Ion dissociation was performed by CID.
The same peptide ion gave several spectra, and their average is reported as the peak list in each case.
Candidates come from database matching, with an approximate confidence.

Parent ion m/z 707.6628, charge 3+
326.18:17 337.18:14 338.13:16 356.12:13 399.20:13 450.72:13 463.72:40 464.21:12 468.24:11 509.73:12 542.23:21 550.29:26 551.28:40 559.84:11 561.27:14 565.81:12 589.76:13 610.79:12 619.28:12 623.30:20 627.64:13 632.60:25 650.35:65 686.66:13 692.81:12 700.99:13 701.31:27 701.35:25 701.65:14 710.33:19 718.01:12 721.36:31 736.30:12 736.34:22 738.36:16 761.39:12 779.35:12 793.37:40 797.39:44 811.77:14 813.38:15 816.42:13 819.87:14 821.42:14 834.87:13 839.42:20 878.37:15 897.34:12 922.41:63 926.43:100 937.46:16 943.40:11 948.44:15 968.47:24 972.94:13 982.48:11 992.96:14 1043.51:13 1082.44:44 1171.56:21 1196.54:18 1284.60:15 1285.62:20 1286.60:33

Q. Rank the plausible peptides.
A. HSVNLVM[Oxidation]ELC[Carbamidomethyl]EGGELFDR (99%)

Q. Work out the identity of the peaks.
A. {"926.43": "b(8)", "650.35": "b(6)", "922.41": "y(8)", "797.39": "b(7)", "1082.44": "y(9)", "463.72": "b(8)²⁺", "793.37": "y(7)", "551.28": "b(5)", "550.29": "y(4)", "736.34": "y(6)", "701.65": "p-H2O³⁺", "399.20": "b(7)²⁺", "464.21": "b(8)²⁺ 13C", "736.30": "y(12)²⁺"}

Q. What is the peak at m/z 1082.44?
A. The signal at m/z 1082.44 is annotated y(9): the last 9 residues (CEGGELFDR), charge 1+.

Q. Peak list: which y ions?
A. y4, y6, y7, y8, y9 and y12.

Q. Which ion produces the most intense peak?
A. The m/z 926.43 peak is b(8), meaning the first 8 residues (HSVNLVME), charge 1+.